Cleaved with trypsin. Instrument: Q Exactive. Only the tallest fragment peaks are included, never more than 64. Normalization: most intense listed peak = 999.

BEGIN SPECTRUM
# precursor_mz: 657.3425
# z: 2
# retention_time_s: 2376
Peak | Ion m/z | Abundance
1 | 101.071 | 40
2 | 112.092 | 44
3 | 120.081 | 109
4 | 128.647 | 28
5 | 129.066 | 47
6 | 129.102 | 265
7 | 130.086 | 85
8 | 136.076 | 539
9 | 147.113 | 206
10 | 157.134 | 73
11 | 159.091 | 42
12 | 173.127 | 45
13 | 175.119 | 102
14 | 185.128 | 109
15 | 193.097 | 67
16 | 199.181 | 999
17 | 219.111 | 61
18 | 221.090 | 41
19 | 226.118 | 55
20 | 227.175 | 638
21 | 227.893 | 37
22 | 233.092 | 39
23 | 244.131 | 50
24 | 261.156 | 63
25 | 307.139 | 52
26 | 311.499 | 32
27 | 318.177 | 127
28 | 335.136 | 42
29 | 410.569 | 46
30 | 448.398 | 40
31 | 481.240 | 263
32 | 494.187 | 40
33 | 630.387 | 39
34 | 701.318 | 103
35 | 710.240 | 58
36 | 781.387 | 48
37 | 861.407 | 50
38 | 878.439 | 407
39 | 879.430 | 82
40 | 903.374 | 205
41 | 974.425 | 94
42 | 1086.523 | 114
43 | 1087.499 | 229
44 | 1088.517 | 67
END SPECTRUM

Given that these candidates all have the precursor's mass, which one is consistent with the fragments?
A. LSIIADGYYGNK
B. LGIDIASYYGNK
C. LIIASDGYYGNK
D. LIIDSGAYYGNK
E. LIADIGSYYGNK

The answer is C, LIIASDGYYGNK. The b and y ion matches total 5 for A, 4 for B, 9 for C, 7 for D and 6 for E.

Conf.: 0.99
Ions assigned:
129.10	y1-H2O
130.09	y1-NH3
136.08	Imm-Y
147.11	y1
157.13	IA-CO internal
185.13	IA internal
193.10	GY-CO internal
199.18	a2
221.09	GY internal
227.18	b2
244.13	y2-NH3
261.16	y2
318.18	y3
335.14	YGN internal
481.24	y4
701.32	y6
903.37	y8
974.43	y9
1087.50	y10